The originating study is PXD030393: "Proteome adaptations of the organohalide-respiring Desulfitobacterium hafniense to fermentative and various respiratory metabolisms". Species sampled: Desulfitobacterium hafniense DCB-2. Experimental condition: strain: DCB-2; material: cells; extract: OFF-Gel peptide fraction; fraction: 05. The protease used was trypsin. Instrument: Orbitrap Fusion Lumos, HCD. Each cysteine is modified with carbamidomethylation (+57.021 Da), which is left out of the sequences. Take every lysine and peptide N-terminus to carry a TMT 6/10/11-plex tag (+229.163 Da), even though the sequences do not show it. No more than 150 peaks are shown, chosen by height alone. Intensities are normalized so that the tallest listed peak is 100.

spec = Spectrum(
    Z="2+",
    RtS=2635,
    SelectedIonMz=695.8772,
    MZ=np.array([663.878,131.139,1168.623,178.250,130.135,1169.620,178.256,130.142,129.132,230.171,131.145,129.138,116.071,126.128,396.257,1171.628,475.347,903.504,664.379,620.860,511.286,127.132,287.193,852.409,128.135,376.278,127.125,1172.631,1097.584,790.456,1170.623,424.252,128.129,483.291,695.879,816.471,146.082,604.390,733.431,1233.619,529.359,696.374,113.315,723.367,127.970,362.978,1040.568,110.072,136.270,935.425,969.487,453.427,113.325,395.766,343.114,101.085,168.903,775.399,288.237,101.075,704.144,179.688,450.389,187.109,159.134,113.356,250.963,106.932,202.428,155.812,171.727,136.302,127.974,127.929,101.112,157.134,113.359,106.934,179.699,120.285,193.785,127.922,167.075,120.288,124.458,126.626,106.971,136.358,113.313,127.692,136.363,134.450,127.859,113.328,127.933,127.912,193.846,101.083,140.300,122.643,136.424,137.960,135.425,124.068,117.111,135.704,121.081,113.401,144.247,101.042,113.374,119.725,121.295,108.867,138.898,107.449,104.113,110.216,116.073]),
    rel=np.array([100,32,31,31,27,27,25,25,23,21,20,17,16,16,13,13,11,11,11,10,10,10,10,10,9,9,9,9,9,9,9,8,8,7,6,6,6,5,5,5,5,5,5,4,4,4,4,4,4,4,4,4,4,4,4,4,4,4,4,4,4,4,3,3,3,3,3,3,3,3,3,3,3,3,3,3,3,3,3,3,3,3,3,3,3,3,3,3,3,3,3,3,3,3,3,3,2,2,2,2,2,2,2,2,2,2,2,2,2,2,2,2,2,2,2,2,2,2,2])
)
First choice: GHSM(ox)EEVK [highly likely]
Calculated mass: 1389.7328 Da
Mass error: +5.1 ppm
Intensity explained: 51%
Backbone bonds with an ion: 7 of 7
Species: Desulfitobacterium hafniense
Order not fixed by the main ion series: none
Fragment matches: 110.072 Imm-H, 126.128 reporter, 127.125 reporter, 127.132 reporter, 128.129 reporter, 128.135 reporter, 129.132 reporter, 129.138 reporter, 130.135 reporter, 130.142 reporter, 131.139 reporter, 131.145 reporter, 230.171 whole tag, 287.193 b1+, 376.278 y1+, 396.257 a2+, 424.252 b2+, 475.347 y2+, 483.291 a3+, 511.286 b3+, 604.390 y3+, 663.878 parent-CH4SO++, 664.379 parent-CH4SO++ isotope, 695.879 parent++, 723.367 b5-CH4SO+, 733.431 y4+, 816.471 y5-CH4SO+, 852.409 b6-CH4SO+, 903.504 y6-CH4SO+, 1040.568 y7-CH4SO+